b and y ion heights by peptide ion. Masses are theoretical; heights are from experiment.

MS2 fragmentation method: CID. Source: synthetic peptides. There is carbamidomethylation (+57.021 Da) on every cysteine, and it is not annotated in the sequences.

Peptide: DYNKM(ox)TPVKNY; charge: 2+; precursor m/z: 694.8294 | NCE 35
```text
279.098 | 16% = b2
296.124 | 20% = y2
393.140 | 6% = b3
424.219 | 34% = y3
433.689 | 1% = b7^2+
498.763 | 5% = y8^2+
521.235 | 6% = b4
523.287 | 8% = y4
547.271 | 22% = b9^2+
555.784 | 26% = y9^2+
604.292 | 88% = b10^2+
620.340 | 49% = y5
637.316 | 100% = y10^2+
668.271 | 21% = b5
721.388 | 18% = y6
769.319 | 34% = b6
866.371 | 3% = b7
868.423 | 20% = y7
965.440 | 44% = b8
996.518 | 13% = y8
1093.535 | 44% = b9
1110.561 | 8% = y9
```

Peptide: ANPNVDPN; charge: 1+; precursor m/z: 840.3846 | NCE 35
```text
345.140 | 4% = y3
397.183 | 2% = b4
496.251 | 22% = b5
611.278 | 67% = b6
655.305 | 100% = y6
708.331 | 2% = b7
```

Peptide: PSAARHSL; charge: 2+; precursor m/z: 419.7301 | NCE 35
```text
132.102 | 3% = y1
185.092 | 24% = b2
219.134 | 22% = y2
256.129 | 8% = b3
310.667 | 32% = b6^2+
327.166 | 6% = b4
327.688 | 14% = y6^2+
354.183 | 100% = b7^2+
356.193 | 11% = y3
371.204 | 37% = y7^2+
483.267 | 14% = b5
512.294 | 16% = y4
583.331 | 32% = y5
620.326 | 38% = b6
654.368 | 89% = y6
707.358 | 2% = b7
741.400 | 59% = y7
```

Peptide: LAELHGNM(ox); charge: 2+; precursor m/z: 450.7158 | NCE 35
```text
166.053 | 14% = y1
185.128 | 44% = b2
280.096 | 3% = y2
314.171 | 14% = b3
337.118 | 14% = y3
358.655 | 16% = y6^2+
368.193 | 3% = b7^2+
394.174 | 14% = y7^2+
427.255 | 17% = b4
474.177 | 19% = y4
564.314 | 14% = b5
587.261 | 25% = y5
621.336 | 3% = b6
716.303 | 100% = y6
735.378 | 27% = b7
787.340 | 27% = y7
```

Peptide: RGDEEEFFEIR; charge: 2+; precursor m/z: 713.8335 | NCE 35
```text
214.130 | 2% = b2
288.203 | 56% = y2
329.157 | 30% = b3
356.195 | 2% = y5^2+
417.246 | 3% = y3
458.199 | 12% = b4
505.714 | 1% = b8^2+
564.314 | 5% = y4
570.236 | 4% = b9^2+
587.242 | 18% = b5
716.285 | 2% = b6
840.425 | 17% = y6
863.353 | 18% = b7
969.468 | 21% = y7
1010.421 | 16% = b8
1098.510 | 37% = y8
1139.464 | 100% = b9
1213.537 | 3% = y9
1252.548 | 18% = b10
1270.559 | 13% = y10
```

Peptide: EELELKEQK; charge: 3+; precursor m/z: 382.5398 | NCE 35
```text
266.658 | 12% = y4^2+
275.171 | 4% = y2
323.200 | 100% = y5^2+
387.721 | 86% = y6^2+
404.214 | 3% = y3
444.263 | 33% = y7^2+
500.253 | 1% = b8^2+
501.219 | 1% = b4
```

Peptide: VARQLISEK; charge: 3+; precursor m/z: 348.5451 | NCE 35
```text
147.113 | 4% = y1
171.113 | 5% = b2
182.097 | 2% = y3^2+
228.140 | 6% = b4^2+
238.639 | 6% = y4^2+
276.155 | 4% = y2
284.682 | 18% = b5^2+
295.181 | 6% = y5^2+
327.214 | 44% = b3
341.224 | 17% = b6^2+
359.211 | 1% = y6^2+
363.187 | 49% = y3
384.740 | 3% = b7^2+
437.261 | 57% = y7^2+
449.261 | 3% = b8^2+
455.272 | 16% = b4
472.780 | 100% = y8^2+
476.271 | 28% = y4
568.357 | 16% = b5
589.356 | 2% = y5
```

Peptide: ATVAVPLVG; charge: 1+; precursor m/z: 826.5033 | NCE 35
```text
343.198 | 5% = b4
385.245 | 100% = y4
442.266 | 21% = b5
484.313 | 5% = y5
539.319 | 2% = b6
555.350 | 2% = y6
652.403 | 27% = b7
654.419 | 1% = y7
751.471 | 95% = b8
```

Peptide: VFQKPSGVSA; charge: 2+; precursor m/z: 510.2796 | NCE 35
```text
177.087 | 28% = y2
247.144 | 45% = b2
276.155 | 5% = y3
333.177 | 1% = y4
375.203 | 28% = b3
387.211 | 20% = y8^2+
422.240 | 7% = b8^2+
460.745 | 29% = y9^2+
465.756 | 55% = b9^2+
503.298 | 3% = b4
517.262 | 10% = y6
645.357 | 48% = y7
687.382 | 2% = b6
744.404 | 4% = b7
773.415 | 100% = y8
843.472 | 77% = b8
920.484 | 4% = y9
930.504 | 1% = b9
```